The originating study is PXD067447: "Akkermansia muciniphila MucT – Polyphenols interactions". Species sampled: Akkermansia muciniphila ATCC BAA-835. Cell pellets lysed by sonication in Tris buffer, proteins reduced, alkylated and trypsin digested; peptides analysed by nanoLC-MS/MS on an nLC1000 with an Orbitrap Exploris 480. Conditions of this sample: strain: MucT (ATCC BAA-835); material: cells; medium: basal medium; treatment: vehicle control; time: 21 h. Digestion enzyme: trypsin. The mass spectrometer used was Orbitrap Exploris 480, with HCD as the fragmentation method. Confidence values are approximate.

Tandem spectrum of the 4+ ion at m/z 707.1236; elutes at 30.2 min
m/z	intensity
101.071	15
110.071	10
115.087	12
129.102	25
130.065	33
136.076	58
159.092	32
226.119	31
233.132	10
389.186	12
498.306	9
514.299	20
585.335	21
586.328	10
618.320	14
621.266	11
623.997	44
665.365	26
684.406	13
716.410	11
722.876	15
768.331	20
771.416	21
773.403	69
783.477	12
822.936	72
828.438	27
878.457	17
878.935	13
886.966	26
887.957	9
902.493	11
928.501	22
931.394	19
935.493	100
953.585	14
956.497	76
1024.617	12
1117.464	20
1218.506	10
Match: LREVSWGQPQVTDASHLVVFC[Propionamide]ARR
How sure: 0.35
Measured neutral mass: 2824.465 Da
Annotated peaks:
101.071	15	Imm-Q
110.071	10	Imm-H
115.087	12	?
129.102	25	?
130.065	33	?
136.076	58	?
159.092	32	Imm-W
226.119	31	QP internal
233.132	10	?
389.186	12	?
498.306	9	b4
514.299	20	?
585.335	21	b5
586.328	10	y9^2
618.320	14	?
621.266	11	?
623.997	44	y16^3
665.365	26	y11^2
684.406	13	?
716.410	11	?
722.876	15	y12^2
768.331	20	?
771.416	21	b6
773.403	69	y13^2
783.477	12	?
822.936	72	y14^2
828.438	27	b7
878.457	17	y15-NH3^2
878.935	13	?
886.966	26	y15^2
887.957	9	?
902.493	11	?
928.501	22	a8
931.394	19	?
935.493	100	y16^2
953.585	14	?
956.497	76	b8
1024.617	12	?
1117.464	20	?
1218.506	10	?